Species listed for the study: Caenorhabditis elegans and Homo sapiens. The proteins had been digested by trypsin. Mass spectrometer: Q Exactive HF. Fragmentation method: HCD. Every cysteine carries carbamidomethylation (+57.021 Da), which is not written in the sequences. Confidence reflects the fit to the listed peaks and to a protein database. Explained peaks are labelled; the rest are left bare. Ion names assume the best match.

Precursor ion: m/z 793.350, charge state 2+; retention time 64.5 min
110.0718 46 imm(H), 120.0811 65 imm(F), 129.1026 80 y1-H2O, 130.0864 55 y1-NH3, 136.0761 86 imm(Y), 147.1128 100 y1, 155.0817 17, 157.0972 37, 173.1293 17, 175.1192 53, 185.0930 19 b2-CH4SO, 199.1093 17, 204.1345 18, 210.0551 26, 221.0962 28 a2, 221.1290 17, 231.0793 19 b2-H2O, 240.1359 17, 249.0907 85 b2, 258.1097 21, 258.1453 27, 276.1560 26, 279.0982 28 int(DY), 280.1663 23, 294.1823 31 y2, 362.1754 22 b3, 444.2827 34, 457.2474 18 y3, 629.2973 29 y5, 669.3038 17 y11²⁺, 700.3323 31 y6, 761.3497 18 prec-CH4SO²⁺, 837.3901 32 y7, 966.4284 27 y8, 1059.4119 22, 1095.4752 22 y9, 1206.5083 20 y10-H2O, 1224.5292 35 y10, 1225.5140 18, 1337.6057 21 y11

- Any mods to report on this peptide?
  Yes. Modification list: oxidation on M1.

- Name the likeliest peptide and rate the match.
  M(+15.99)TIEEEHAGDYFK - 0.99

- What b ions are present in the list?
  b2 and b3.

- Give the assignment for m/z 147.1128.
  That peak, m/z 147.1128, is y1: the last residue (K), charge 1+.

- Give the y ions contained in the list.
  y1, y2, y3, y5, y6, y7, y8, y9, y10 and y11.